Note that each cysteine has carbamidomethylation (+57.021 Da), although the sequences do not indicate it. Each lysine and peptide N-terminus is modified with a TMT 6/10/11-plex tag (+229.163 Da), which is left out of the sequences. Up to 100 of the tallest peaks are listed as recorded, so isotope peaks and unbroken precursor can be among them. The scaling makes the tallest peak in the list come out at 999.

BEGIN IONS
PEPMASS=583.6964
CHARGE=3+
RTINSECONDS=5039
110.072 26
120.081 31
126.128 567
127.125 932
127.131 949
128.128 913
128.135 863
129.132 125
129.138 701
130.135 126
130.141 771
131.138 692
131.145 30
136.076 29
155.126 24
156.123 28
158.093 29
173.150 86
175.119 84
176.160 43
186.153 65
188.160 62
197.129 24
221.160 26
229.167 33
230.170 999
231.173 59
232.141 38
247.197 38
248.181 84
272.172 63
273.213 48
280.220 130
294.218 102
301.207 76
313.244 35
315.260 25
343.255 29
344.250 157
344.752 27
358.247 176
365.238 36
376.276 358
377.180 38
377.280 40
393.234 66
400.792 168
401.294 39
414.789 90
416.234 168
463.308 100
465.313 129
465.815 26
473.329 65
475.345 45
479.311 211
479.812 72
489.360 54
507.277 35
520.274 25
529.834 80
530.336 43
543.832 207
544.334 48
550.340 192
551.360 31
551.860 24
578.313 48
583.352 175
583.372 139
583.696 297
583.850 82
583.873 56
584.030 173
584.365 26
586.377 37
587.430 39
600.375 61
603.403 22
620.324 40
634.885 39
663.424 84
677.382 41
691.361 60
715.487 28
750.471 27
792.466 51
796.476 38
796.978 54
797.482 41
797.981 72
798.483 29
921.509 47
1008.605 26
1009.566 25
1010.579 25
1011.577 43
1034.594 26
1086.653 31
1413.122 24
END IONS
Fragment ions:
| m/z | ion |
|---|---|
| 376.276 | y(1) +K |
| 463.308 | y(2) +S |
| 550.340 | y(3) +S |
| 663.424 | y(4) +L |
| 792.466 | y(5) +E |
| 921.509 | y(6) +E |
| 1034.594 | y(7) +L |
| 587.430 | b(1) +K |
| 294.218 | b(1)^2 |
| 715.487 | b(2) +Q |
| 358.247 | b(2)^2 |
| 414.789 | b(3)^2 +L |
| 479.311 | b(4)^2 +E |
| 1086.653 | b(5) +E |
| 543.832 | b(5)^2 |
| 600.375 | b(6)^2 +L |
| 634.885 | b(7)-H2O^2 |
| 583.696 | p^3 |
| 230.170 | intact tag |
| 126.128 | reporter ion |
| 127.125 | reporter ion |
| 127.131 | reporter ion |
| 128.128 | reporter ion |
| 128.135 | reporter ion |
| 129.132 | reporter ion |
| 129.138 | reporter ion |
| 130.135 | reporter ion |
| 130.141 | reporter ion |
| 131.138 | reporter ion |
| 131.145 | reporter ion |
| 231.173 | intact tag M+1 |
| 377.280 | y(1) M+1 |
| 479.812 | b(4)^2 M+1 |
| 544.334 | b(5)^2 M+1 |
| 584.030 | p^3 M+1 |
| 584.365 | p^3 M+2 |
Best match: KQLEELSSK
Estimated confidence: confident, 99%
Other possibilities: n/a
Modified residues: only the fixed ones | Molecular formula: C69[13C]12H140N15[15N]3O23 | Monoisotopic mass: 1748.0652 Da | Precursor mass error: +1.2 ppm | Intensity explained: 74% | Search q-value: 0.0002 | Taxon: Emiliania huxleyi | Precursor neutral mass: 1748.067 Da

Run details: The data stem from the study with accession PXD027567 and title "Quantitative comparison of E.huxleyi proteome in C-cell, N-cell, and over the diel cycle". In terms of species, the sample is from Emiliania huxleyi. Enzymatic digestion was performed using trypsin. For these measurements the instrument was Q Exactive HF and fragmentation was done by HCD.